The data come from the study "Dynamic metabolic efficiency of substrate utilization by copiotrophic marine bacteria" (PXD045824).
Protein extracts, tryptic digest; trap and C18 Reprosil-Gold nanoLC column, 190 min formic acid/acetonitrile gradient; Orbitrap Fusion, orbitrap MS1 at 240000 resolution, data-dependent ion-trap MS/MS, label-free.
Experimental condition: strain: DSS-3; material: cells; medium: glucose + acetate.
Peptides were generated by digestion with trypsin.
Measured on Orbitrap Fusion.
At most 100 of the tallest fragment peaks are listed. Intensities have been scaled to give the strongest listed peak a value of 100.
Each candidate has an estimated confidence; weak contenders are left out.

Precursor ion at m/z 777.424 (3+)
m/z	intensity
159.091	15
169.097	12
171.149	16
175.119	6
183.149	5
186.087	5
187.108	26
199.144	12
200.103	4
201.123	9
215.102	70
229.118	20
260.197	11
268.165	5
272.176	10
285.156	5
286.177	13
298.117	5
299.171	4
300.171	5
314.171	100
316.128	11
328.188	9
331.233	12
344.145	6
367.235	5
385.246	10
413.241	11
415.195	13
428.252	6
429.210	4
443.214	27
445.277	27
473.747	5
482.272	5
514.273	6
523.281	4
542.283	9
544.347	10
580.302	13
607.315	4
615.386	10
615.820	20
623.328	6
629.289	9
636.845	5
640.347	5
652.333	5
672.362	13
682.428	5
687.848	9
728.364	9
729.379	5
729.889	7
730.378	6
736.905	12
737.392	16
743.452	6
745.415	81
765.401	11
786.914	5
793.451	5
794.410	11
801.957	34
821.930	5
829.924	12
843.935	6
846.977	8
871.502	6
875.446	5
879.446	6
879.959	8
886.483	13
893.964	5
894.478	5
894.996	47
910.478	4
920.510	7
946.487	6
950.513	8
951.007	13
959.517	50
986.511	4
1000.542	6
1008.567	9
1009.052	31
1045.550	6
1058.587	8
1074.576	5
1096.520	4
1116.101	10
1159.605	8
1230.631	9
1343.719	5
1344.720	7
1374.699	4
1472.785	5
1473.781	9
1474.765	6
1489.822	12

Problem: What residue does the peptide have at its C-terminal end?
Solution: Lysine, K.

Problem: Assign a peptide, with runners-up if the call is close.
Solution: {"VDVVEWLPIRDHQQAVNALK": "confident, 99%"}

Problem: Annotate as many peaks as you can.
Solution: 260.197 = y2; 331.233 = y3; 445.277 = y4; 544.347 = y5; 615.386 = y6; 871.502 = y8; 1008.567 = y9; 640.347 = y11^2; 1489.822 = y13; 745.415 = y13^2; 801.957 = y14^2; 894.996 = y15^2; 959.517 = y16^2; 1009.052 = y17^2; 1058.587 = y18^2; 1116.101 = y19^2; 215.102 = b2; 314.171 = b3; 413.241 = b4; 542.283 = b5; 728.364 = b6; 794.410 = b13^2; 893.964 = b15^2; 428.252 = y4-NH3; 1472.785 = y13-NH3; 736.905 = y13-NH3^2; 793.451 = y14-NH3^2; 886.483 = y15-NH3^2; 950.513 = y16-H2O^2; 951.007 = y16-NH3^2; 1000.542 = y17-NH3^2; 187.108 = a2; 286.177 = a3; 385.246 = a4; 171.149 = internal VV-CO; 186.087 = internal NA; 199.144 = internal VV; 200.103 = internal QA; 201.123 = internal VE-CO; 229.118 = internal VE; 272.176 = internal WL-CO; 285.156 = internal AVN; 298.117 = internal EW-H2O; 299.171 = internal QAV; 300.171 = internal WL; 316.128 = internal EW; 328.188 = internal VVE; 415.195 = internal VEW; 429.210 = internal EWL; 443.214 = internal DVVE; 482.272 = internal PIRD; 159.091 = immonium W

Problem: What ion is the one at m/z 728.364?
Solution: The peak at m/z 728.364 comes from b6, that is, the first 6 residues (VDVVEW), charge 1+.

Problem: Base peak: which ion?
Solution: m/z 314.171 is labelled b3, which refers to the first 3 residues (VDV), charge 1+.

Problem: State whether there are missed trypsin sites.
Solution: Cleavage did not occur after R10; the total is 1.

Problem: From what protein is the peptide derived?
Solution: Oligopeptide ABC transporter, periplasmic oligopeptide-binding protein (SPO1210, Q5LU48, Ruegeria pomeroyi), residues 234 to 253.